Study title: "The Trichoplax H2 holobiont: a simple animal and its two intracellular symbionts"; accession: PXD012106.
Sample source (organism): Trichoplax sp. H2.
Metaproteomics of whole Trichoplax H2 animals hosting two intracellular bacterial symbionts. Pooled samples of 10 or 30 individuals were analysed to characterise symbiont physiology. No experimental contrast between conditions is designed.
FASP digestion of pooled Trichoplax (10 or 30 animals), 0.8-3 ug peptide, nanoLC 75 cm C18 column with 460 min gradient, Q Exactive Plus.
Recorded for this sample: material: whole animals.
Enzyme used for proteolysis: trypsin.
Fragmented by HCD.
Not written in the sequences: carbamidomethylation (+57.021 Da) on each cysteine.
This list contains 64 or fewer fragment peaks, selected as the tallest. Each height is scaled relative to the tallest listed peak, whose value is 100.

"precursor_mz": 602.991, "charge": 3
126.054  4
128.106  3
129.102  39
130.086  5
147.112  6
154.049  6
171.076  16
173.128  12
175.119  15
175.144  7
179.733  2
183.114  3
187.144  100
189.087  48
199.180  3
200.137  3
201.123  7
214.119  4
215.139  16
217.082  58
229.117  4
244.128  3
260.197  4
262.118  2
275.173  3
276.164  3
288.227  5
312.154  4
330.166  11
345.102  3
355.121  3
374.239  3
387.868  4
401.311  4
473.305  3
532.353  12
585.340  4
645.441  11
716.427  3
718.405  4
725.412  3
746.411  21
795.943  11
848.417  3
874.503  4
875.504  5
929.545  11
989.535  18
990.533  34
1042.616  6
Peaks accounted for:
- 147.112: y1
- 260.197: y2
- 374.239: y3
- 473.305: y4
- 716.427: y6
- 929.545: y8
- 1042.616: y9
- 746.411: y14²⁺
- 795.943: y15²⁺
- 217.082: b2
- 129.102: y1-H2O
- 130.086: y1-NH3
- 189.087: a2
- 214.119: int(VGG)
- 262.118: int(GGF)
Candidate: SEVGGFSTINVDKVNIK
Probability correct: 0.99
Calculated monoisotopic mass: 1805.9523 Da | Bond coverage: 9 of 16 | Protein: JmjC domain-containing protein (TRIADDRAFT_27062, B3RZK9)